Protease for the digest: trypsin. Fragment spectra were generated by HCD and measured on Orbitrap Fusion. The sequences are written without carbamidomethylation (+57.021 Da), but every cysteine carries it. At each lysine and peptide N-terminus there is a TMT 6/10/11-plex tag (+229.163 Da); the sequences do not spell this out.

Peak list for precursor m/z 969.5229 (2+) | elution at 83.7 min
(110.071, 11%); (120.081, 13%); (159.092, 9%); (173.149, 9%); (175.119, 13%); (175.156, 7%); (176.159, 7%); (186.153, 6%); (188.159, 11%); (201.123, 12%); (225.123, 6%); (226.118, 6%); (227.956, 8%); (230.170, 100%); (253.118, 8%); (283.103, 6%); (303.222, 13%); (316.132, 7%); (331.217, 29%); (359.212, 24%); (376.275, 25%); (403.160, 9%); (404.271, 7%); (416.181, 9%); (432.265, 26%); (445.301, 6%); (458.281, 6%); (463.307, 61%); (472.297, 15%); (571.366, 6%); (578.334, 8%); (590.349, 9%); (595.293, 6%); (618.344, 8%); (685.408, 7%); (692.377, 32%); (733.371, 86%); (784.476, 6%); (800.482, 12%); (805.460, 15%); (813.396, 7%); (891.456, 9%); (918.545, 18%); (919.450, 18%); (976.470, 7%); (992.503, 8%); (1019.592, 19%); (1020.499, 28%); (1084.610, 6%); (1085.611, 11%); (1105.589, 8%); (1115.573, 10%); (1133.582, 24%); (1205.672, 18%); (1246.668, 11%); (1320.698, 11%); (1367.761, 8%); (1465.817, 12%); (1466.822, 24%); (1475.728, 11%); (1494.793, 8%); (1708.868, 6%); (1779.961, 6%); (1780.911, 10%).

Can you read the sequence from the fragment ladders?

The precursor at m/z 969.5229 with charge 2+ has a neutral mass of 1937.031 Da.

y ladder as read from the C-terminus, with water plus a proton (19.018) as the base:
y1 376.275: +357.257 = K(+229.16)
y2 463.307: +87.032 = S
y3 578.334: +115.027 = D
y4 692.377: +114.043 = N
y5 805.460: +113.083 = L/I
y6 918.545: +113.085 = L/I
y7 1019.592: +101.047 = T
y8 1205.672: +186.080 = W
y9 1320.698: +115.026 = D
What remains between the final y ion and the whole peptide (MH+)? 617.34 = a stretch that the mass alone does not identify

The b series is read from the N-terminus and starts from a proton (1.007):
b1 331.217: +330.210 = T with the terminal +229.16
b2 432.265: +101.048 = T
b3 618.344: +186.079 = W
b4 733.371: +115.027 = D
b5 919.450: +186.079 = W
b6 1020.499: +101.049 = T
b7 1133.582: +113.083 = L/I
b8 1246.668: +113.086 = L/I
b10 1475.728: +229.060 = maybe D + N; order not shown
Remaining mass between the last b ion and MH+ - H2O: 444.30 = maybe K(+229.16) + S; order not shown

Record: peptide TTWDWTLINDSK, matched; mass 1937.030 Da, calculated. The steps do not tell L from I, so the letters chosen there are not shown by the ladders.

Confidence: 99%
Fragment annotation: 159.092 -> imm(W) | 230.170 -> cleaved tag | 303.222 -> a1 | 331.217 -> b1 | 376.275 -> y1 | 403.160 -> int TWD | 404.271 -> a2 | 432.265 -> b2 | 445.301 -> y2-H2O | 463.307 -> y2 | 578.334 -> y3 | 590.349 -> a3 | 618.344 -> b3 | 692.377 -> y4 | 733.371 -> b4 | 805.460 -> y5 | 891.456 -> a5 | 918.545 -> y6 | 919.450 -> b5 | 992.503 -> a6 | 1019.592 -> y7 | 1020.499 -> b6 | 1105.589 -> a7 | 1115.573 -> b7-H2O | 1133.582 -> b7 | 1205.672 -> y8 | 1246.668 -> b8 | 1320.698 -> y9 | 1475.728 -> b10